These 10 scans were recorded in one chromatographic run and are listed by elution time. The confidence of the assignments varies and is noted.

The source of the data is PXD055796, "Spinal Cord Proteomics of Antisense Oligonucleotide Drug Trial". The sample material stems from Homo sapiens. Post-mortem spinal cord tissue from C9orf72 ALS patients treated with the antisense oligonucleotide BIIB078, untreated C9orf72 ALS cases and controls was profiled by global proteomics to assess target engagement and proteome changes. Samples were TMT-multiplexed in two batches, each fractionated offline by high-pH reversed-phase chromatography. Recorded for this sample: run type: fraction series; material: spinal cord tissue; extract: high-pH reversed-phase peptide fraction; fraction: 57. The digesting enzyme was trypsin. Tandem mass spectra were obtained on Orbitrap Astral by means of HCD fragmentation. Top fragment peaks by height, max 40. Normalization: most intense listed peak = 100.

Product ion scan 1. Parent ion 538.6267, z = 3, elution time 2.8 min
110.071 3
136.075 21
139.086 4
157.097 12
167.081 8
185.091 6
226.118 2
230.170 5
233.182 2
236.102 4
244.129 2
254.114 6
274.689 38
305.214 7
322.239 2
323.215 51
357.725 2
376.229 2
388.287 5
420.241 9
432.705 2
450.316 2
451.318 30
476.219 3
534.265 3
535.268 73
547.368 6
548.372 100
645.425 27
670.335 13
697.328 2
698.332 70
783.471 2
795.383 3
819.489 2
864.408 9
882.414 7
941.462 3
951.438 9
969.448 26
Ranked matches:
1) [TMTpro]-DDYPSSPPK[TMTpro], 0.99
Peak identities:
y1 451.318
y2 548.372
y2 2+ 274.689
y3 645.425
y3 2+ 323.215
y5 819.489
b1 420.241
b2 535.268
b3 698.332
b4 795.383
b5 882.414
b6 969.448
y4-H2O 2+ 357.725
b5-H2O 864.408
b6-H2O 951.438
a3 670.335
int(PS-CO) 157.097
int(PS-H2O) 167.081
int(PS) 185.091
imm. Y 136.075
tag ion 305.214

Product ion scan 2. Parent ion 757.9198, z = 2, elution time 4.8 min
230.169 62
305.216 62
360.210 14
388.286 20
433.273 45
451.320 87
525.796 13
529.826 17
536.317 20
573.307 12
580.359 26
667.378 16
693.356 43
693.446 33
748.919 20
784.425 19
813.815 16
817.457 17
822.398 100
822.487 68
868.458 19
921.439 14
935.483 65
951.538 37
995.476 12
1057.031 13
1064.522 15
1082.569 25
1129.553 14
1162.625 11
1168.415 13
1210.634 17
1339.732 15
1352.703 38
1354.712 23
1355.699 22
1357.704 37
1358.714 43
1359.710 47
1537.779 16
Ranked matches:
1) [TMTpro]-GAMEELEK[TMTpro], 0.90
Peak identities:
y1 451.320
y2 580.359
y3 693.446
y4 822.487
y5 951.538
y6 1082.569
b2 433.273
b4 693.356
b5 822.398
b6 935.483
b7 1064.522
a3 536.317
parent-H2O 2+ 748.919
tag ion 305.216

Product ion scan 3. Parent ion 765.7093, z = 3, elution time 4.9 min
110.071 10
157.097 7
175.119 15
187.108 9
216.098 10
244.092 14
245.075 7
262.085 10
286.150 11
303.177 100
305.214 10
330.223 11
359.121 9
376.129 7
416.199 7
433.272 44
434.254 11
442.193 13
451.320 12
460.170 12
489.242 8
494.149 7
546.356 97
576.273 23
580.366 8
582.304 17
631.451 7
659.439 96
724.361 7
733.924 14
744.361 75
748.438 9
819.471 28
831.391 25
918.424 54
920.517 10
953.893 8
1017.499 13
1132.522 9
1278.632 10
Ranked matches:
1) [TMTpro]-QLLC[Carbamidomethyl]TNEDVSSPASADQR, 0.99
Peak identities:
y1 175.119
y2 303.177
y4 489.242
y5 576.273
y7 744.361
y8 831.391
y8 2+ 416.199
y9 918.424
y10 1017.499
y11 1132.522
b1 433.272
b2 546.356
b3 659.439
b4 819.471
b5 920.517
b8 1278.632
y2-NH3 286.150
a3 631.451
int(VS) 187.108
int(TN) 216.098
int(NE) 244.092
int(ED) 245.075
int(C[Carbamidomethyl]T) 262.085
int(NED) 359.121
int(C[Carbamidomethyl]TN) 376.129
int(PASAD) 442.193
tag ion 305.214

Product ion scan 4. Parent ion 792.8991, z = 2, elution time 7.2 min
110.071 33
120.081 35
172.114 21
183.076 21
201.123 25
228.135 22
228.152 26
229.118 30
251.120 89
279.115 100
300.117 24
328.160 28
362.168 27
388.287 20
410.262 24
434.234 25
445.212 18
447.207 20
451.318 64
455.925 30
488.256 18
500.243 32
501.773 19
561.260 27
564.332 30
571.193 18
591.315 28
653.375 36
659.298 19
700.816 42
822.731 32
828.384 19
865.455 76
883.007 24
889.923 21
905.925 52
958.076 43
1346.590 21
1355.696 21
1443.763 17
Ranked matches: none found

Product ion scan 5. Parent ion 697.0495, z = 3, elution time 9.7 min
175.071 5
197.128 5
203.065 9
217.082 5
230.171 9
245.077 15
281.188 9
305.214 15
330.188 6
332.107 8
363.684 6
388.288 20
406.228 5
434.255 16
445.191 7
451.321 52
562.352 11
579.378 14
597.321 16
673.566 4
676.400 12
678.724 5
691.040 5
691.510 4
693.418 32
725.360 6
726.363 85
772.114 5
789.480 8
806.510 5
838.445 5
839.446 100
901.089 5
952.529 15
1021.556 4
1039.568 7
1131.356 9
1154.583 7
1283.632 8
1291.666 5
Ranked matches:
1) [TMTpro]-EYELLSDELNQK[TMTpro], 0.99
Peak identities:
y1 451.321
y2 579.378
y3 693.418
y4 806.510
b1 434.255
b2 597.321
b3 726.363
b4 839.446
b5 952.529
b6 1039.568
b7 1154.583
b8 1283.632
y2-NH3 562.352
y3-NH3 676.400
y4-NH3 789.480
b6-H2O 1021.556
parent-H2O 3+ 691.040
int(SD-CO) 175.071
int(SD) 203.065
int(DE-CO) 217.082
int(DE) 245.077
int(SDE) 332.107
int(LSDE) 445.191
tag ion 305.214

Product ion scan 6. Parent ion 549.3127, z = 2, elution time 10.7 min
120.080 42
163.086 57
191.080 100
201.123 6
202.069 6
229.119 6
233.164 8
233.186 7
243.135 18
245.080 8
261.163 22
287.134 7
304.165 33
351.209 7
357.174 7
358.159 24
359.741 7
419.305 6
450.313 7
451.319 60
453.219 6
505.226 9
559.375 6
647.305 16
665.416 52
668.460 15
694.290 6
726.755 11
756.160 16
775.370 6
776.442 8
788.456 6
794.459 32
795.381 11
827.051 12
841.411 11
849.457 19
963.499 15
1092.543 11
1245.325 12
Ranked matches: none found

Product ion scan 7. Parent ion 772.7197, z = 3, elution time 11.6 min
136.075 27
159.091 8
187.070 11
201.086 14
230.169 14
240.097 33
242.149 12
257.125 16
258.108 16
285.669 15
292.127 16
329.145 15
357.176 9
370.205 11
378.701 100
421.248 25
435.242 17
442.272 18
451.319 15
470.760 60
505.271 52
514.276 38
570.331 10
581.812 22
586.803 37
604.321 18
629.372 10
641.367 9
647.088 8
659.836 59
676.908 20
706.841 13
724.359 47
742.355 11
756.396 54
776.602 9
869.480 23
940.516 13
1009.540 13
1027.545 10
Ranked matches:
1) [TMTpro]-ENHALASSSLC[Carbamidomethyl]M[Oxidation]DEK[TMTpro], 0.75
Peak identities:
y1 451.319
b4 756.396
b4 2+ 378.701
b5 869.480
b5 2+ 435.242
b6 940.516
b6 2+ 470.760
b7 1027.545
b7 2+ 514.276
b7-H2O 1009.540
b7-H2O 2+ 505.271

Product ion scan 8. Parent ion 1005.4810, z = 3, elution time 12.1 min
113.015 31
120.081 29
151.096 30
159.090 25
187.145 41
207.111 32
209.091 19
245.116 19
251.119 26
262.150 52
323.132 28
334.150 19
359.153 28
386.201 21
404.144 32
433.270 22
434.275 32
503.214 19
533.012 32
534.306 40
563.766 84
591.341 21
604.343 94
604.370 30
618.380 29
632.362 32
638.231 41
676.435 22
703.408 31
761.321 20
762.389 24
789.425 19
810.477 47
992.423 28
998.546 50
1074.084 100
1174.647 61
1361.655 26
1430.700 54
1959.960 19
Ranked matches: none found

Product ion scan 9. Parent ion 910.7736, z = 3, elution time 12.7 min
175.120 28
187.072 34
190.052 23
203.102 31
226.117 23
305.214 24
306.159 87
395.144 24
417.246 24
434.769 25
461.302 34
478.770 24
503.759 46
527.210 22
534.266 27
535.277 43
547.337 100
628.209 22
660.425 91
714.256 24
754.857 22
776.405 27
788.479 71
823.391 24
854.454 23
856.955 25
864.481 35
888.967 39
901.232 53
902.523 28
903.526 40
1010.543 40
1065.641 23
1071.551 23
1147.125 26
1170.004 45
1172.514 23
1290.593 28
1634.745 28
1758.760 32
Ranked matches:
1) [TMTpro]-ELLQNADDANATEC[Carbamidomethyl]SFLIDMR, 0.90
Peak identities:
y1 175.120
y2 306.159
y4 534.266
b2 547.337
b3 660.425
b4 788.479
b5 902.523
y6-H2O 776.405
b7-NH3 1071.551
tag ion 305.214

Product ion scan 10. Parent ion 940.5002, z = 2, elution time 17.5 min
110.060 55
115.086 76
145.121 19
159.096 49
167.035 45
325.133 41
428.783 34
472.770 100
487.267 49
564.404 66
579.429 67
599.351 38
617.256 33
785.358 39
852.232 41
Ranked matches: no peptide assigned